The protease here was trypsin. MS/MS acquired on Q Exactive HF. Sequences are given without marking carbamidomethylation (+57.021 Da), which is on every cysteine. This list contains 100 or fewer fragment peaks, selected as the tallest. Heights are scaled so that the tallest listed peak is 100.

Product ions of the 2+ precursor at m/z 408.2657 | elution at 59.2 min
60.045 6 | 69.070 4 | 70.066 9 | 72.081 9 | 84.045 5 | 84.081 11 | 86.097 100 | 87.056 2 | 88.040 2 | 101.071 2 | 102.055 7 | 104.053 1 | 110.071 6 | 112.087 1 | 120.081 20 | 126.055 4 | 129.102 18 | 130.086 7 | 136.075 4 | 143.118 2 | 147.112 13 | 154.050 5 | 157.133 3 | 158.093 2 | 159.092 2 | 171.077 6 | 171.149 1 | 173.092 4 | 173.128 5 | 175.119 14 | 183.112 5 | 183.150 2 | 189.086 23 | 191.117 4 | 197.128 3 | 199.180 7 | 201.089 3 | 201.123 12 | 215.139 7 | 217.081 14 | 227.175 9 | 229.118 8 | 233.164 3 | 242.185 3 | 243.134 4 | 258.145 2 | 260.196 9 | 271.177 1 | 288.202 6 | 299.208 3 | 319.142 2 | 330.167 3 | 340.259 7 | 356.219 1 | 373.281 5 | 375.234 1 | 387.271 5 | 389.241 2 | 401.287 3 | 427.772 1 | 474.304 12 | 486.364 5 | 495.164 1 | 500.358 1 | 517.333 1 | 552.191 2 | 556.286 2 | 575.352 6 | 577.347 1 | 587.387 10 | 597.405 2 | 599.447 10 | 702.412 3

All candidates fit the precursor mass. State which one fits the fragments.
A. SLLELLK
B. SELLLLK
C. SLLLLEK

B

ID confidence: 0.98
Fragment annotation:
60.045	a1
84.045	immonium E-18
84.081	immonium K-17
86.097	immonium L/I
102.055	immonium E
129.102	y1-18
130.086	y1-17
147.112	y1
189.086	a2
217.081	b2
242.185	y2-18
260.196	y2
330.167	b3
340.259	LLL internal
356.219	ELL internal
373.281	y3
486.364	y4
599.447	y5
Likely also present: LDLSVIR [z=2] - y1 175.119, b2 229.118, y2 288.202, y3 387.271, y4 474.304, y5 587.387, y6 702.412